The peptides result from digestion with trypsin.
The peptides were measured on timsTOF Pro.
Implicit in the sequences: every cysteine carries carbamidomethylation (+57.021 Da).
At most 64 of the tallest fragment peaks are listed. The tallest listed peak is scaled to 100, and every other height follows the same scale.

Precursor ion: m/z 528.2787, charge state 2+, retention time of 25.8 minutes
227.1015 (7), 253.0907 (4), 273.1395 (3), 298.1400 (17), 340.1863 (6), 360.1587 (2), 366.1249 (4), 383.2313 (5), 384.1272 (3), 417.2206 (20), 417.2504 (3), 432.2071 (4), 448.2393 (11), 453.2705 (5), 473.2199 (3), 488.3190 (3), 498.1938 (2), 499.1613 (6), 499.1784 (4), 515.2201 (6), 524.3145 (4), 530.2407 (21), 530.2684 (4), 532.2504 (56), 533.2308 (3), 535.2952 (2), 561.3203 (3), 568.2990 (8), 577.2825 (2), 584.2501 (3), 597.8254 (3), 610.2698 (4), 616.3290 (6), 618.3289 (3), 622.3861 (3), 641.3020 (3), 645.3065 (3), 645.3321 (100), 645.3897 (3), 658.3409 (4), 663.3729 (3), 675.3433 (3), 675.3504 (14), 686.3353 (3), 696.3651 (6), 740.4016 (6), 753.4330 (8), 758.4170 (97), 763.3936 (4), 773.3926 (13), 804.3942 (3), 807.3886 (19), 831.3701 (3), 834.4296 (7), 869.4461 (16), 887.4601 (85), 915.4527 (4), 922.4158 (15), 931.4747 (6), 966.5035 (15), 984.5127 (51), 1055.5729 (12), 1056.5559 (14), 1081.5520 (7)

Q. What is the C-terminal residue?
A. R (arginine).

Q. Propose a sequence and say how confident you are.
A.
1) APELLDQNR (almost certain, 99%)

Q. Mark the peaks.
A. 227.1015 (PE internal), 298.1400 (b(3)), 340.1863 (PEL internal), 417.2206 (y(3)), 453.2705 (PELL internal), 515.2201 (y(4)-NH3), 524.3145 (b(5)), 532.2504 (y(4)), 568.2990 (PELLD internal), 645.3321 (y(5)), 740.4016 (y(6)-H2O), 758.4170 (y(6)), 869.4461 (y(7)-H2O), 887.4601 (y(7)), 966.5035 (y(8)-H2O), 984.5127 (y(8))

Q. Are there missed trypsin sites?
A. None present.

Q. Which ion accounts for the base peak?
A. The peak at m/z 645.3321 is y(5): the last 5 residues (LDQNR), charge 1+.

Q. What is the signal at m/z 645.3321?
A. Ion y(5) is the peak at m/z 645.3321: the last 5 residues (LDQNR), charge 1+.